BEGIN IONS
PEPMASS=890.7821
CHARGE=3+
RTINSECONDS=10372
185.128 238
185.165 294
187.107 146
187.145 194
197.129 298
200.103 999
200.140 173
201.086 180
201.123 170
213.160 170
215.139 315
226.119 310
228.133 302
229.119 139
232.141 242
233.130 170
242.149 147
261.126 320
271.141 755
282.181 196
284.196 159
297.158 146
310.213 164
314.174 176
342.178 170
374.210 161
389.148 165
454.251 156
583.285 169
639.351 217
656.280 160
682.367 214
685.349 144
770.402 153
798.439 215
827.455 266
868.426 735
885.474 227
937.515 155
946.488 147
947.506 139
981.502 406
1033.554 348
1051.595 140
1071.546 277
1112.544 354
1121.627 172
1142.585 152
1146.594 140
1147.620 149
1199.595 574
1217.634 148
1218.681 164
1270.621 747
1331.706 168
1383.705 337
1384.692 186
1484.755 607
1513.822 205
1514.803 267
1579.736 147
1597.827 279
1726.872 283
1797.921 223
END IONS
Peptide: AQAAMDATLAEITIASMLGEVEHAAR
Match confidence: very strong
Bond coverage: 16 of 25; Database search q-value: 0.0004; Organism: Cupriavidus metallidurans; Order taken from the database: A1-Q2, M5-L9, G19-E20, H23-R26
Fragment matches:
  454.251 y4
  583.285 y5 +E
  682.367 y6 +V
  868.426 y8 +GE
  981.502 y9 +L
  1112.544 y10 +M
  1199.595 y11 +S
  1270.621 y12 +A
  1383.705 y13 +I
  1484.755 y14 +T
  1597.827 y15 +I
  1726.872 y16 +E
  1797.921 y17 +A
  200.103 b2 +AQ
  271.141 b3 +A
  342.178 b4 +A
  947.506 y18-NH3(2+)
  185.128 internal LA
  187.145 internal TL-CO
  197.129 internal TL-H2O
  201.086 internal AE
  201.123 internal EV-CO
  215.139 internal TL
  229.119 internal EV
  389.148 internal AAMD

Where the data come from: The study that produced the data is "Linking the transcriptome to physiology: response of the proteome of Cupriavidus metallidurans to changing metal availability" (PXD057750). Species sampled: Cupriavidus metallidurans CH34. Sample conditions: medium: Tris-buffered mineral salt medium with sodium gluconate. Enzyme: trypsin. Spectra from Orbitrap Exploris 480, fragmentation method HCD.